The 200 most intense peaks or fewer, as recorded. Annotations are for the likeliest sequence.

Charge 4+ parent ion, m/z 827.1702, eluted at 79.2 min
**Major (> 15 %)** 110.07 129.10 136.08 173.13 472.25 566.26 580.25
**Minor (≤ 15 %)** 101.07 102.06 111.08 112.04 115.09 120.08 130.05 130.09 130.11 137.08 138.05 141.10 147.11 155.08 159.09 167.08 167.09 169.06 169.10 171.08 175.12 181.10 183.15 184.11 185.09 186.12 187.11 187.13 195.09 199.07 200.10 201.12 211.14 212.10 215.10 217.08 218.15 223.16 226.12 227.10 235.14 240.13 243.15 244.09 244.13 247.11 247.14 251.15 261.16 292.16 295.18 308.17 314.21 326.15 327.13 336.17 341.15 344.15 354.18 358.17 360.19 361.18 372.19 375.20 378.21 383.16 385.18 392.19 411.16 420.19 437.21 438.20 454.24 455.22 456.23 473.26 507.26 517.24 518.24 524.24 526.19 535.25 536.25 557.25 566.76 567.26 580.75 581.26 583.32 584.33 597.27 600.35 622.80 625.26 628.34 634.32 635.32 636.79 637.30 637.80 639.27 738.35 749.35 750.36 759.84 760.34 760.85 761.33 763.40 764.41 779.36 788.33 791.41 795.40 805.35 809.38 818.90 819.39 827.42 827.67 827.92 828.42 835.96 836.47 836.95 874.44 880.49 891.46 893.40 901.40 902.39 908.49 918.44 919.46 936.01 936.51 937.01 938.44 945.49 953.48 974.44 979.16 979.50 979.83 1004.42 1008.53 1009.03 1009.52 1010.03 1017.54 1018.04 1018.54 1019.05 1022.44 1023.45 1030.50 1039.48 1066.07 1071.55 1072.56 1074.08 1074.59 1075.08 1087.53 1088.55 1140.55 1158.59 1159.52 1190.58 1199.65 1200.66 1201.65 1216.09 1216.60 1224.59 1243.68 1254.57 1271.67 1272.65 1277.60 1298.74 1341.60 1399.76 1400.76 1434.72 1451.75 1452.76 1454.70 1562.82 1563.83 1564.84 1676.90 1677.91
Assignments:
147.11  y1 +K
261.16  y2 +N
375.20  y3 +N
472.25  y4 +P
600.35  y5 +K
835.96  y14²⁺
936.01  y16²⁺ +TV
1017.54  y17²⁺ +Y
1074.08  y18²⁺ +L
891.46  y23³⁺
130.05  b1 +[Acetyl]-S
244.09  b3 +GG
372.19  b4 +K
535.25  b5 +Y
634.32  b6 +V
749.35  b7 +D
1022.44  b10 +SEG
580.25  b11²⁺ +H
636.79  b12²⁺ +L
129.10  y1-H2O
130.09  y1-NH3
243.15  y2-H2O
244.13  y2-NH3
358.17  y3-NH3
454.24  y4-H2O
455.22  y4-NH3
583.32  y5-NH3
292.16  y5-NH3²⁺
1158.59  y10-NH3
1008.53  y17-H2O²⁺
169.06  b2-H2O
354.18  b4-H2O
517.24  b5-H2O
1004.42  b10-H2O
1254.57  b12-H2O
759.84  b14-H2O²⁺
760.34  b14-NH3²⁺
809.38  b15-H2O²⁺
102.06  a1
507.26  a5
167.09  GH-CO internal
173.13  TV-CO internal
183.15  PI-CO internal
184.11  PN-CO internal
186.12  GK internal
187.11  VD-CO internal
195.09  GH internal
199.07  SE-H2O internal
201.12  TV internal
211.14  PI internal
212.10  PN internal
215.10  VD internal
217.08  SE internal
223.16  HL-CO internal
251.15  HL internal
308.17  GHL internal
326.15  PNN internal
437.21  EGHL internal
101.07  Q immonium
110.07  H immonium
136.08  Y immonium
111.08  H immonium+i
130.11  y1-H2O+i
137.08  Y immonium+i
187.13  GK internal+i
456.23  y4-NH3+i
473.26  y4+i
518.24  b5-H2O+i
536.25  b5+i
580.75  b11²⁺+i
581.26  b11²⁺+2i
584.33  y5-NH3+i
635.32  b6+i
637.30  b12²⁺+i
637.80  b12²⁺+2i
936.51  y16²⁺+i
937.01  y16²⁺+2i
1009.03  y17-H2O²⁺+i
1018.04  y17²⁺+i
1018.54  y17²⁺+2i
1019.05  y17²⁺+3i
1023.45  b10+i
Sequences that fit: {"[Acetyl]-SGGKYVDSEGHLYTVPIREQGNIYKPNNK": 0.99}
Mass error: +1.2 ppm
Intensity explained: 64%
Backbone bonds with an ion: 16 of 28
Protein: Caveolin-1 (CAV1, Q03135)
Protein positions: 2-30
Stretches of unproven order: S8-G10, T14-V15, P16-Y24

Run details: The sample originates from Homo sapiens. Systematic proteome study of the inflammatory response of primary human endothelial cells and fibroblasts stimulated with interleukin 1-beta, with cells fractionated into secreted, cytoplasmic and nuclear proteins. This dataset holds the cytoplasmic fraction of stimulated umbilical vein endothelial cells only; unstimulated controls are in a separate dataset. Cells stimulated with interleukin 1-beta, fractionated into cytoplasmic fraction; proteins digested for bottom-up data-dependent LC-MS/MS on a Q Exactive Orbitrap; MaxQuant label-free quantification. Recorded for this sample: strain: HUVEC (primary human umbilical vein endothelial cells); material: endothelial cells; treatment: interleukin 1-beta; extract: cytoplasmic fraction; method: Q Exactive, data-dependent acquisition, label-free. Protease used: trypsin. Fragment ions were generated by HCD.